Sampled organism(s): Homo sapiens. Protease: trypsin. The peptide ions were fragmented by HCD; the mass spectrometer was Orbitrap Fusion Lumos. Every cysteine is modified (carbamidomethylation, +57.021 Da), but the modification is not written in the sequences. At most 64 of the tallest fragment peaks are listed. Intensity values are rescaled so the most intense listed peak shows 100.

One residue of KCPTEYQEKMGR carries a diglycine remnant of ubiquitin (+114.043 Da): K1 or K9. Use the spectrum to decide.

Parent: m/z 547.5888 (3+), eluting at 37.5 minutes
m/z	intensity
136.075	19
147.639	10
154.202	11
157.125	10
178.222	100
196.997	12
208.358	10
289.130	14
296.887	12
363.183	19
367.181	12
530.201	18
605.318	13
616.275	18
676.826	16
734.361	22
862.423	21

b5+ at 616.275, y5+ at 734.361 and y6+ at 862.423 can be matched with the modification on K9, but not with it on K1. The location is K9: KCPTEYQEK(gg)MGR.

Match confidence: 99%
Assignments: 136.075 imm. Y | 289.130 b2+ | 363.183 y3+ | 605.318 y4+ | 616.275 b5+ | 676.826 y10++ | 734.361 y5+ | 862.423 y6+